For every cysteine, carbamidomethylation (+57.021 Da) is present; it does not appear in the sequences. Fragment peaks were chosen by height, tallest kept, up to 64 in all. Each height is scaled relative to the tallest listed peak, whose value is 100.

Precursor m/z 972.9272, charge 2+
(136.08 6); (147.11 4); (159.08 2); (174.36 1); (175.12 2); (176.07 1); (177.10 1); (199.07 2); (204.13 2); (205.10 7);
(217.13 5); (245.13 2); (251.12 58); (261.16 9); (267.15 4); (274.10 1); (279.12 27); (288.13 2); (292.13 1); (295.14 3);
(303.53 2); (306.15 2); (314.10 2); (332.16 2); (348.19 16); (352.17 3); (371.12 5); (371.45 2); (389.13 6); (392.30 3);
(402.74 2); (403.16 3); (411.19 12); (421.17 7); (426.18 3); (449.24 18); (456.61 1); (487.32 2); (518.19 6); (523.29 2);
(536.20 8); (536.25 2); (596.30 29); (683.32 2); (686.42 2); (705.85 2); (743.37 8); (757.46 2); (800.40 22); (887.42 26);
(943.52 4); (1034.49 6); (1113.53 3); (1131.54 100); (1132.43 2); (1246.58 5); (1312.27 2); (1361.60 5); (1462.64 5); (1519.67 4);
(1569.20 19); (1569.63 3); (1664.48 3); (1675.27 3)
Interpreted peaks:
147.11 y1
159.08 int. GT
177.10 int. FG-28
204.13 y2
205.10 int. FG
217.13 int. PF-28
245.13 int. PF
251.12 a2
261.16 y3
267.15 int. FF-28
274.10 int. GTD
279.12 b2
288.13 int. FGT-18
292.13 int. FSG
295.14 int. FF
306.15 int. FGT
332.16 int. PFS
348.19 y4
352.17 int. FFG
389.13 int. GTDD
421.17 int. FGTD
426.18 b3
449.24 y5
536.25 int. PFSGF
596.30 y6
743.37 y7
800.40 y8
887.42 y9
1034.49 y10
1113.53 y11-18
1131.54 y11
1246.58 y12
1361.60 y13
1462.64 y14
1519.67 y15
Best hit: MFFGTDDPFSGFFTSGGK
Confidence: high
Runners-up: nothing close
Formula: C91H121N19O27S
Share of listed intensity explained: 79%
Bonds covered: 16 of 17
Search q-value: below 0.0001
Source protein: DnaJ homolog subfamily B member 13 (G4VQD2)
Position in protein: 99-116
Species: Schistosoma mansoni

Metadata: Origin (species): Schistosoma mansoni. Conditions of this sample: material: esophageal fragment; time: adult, 45 days after mouse infection. Enzyme used for proteolysis: trypsin.